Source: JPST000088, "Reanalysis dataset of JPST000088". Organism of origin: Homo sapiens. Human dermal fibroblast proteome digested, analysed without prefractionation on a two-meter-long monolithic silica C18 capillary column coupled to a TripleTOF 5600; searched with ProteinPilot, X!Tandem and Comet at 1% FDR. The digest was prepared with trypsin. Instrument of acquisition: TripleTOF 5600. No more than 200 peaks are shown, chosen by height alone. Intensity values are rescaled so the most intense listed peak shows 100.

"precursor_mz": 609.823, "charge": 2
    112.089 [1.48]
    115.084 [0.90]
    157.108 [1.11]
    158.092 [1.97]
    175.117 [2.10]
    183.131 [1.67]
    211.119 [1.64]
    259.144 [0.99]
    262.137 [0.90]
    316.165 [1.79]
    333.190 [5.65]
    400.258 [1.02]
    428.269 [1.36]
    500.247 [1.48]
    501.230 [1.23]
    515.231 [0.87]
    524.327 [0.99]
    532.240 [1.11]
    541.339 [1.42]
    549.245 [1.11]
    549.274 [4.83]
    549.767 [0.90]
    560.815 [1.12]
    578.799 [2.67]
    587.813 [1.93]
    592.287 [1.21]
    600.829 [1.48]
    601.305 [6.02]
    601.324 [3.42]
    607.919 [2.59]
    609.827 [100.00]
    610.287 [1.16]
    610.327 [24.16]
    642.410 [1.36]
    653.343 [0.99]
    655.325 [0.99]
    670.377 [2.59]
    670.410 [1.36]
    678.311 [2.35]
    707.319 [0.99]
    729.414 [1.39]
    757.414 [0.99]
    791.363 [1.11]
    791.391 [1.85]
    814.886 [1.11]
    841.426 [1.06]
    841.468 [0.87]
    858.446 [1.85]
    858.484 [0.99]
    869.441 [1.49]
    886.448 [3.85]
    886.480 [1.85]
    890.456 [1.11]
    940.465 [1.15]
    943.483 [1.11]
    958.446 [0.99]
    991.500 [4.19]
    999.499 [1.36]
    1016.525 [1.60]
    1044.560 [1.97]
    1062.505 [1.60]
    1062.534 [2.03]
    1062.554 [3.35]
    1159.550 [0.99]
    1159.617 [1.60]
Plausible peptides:
#1 RATVLESEGTR | confident
Mods: none; Molecular formula: C49H87N17O19; Calculated mass: 1217.6364 Da; Intensity explained: 21%; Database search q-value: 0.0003; Observed mass: 1217.631 Da
Peaks accounted for: 157.108: y(1)-H2O, 158.092: y(1)-NH3, 175.117: y(1), 211.119: b(2)-NH3, 259.144: y(2)-NH3, 316.165: y(3)-NH3, 333.190: y(3), 428.269: b(4), 524.327: b(5)-NH3, 532.240: y(5)-NH3, 541.339: b(5), 600.829: precursor-H2O²⁺, 601.305: precursor-NH3²⁺, 670.377: b(6), 678.311: y(6), 757.414: b(7), 791.391: y(7), 869.441: b(8)-NH3, 886.448: b(8), 890.456: y(8), 943.483: b(9), 991.500: y(9), 1062.534: y(10)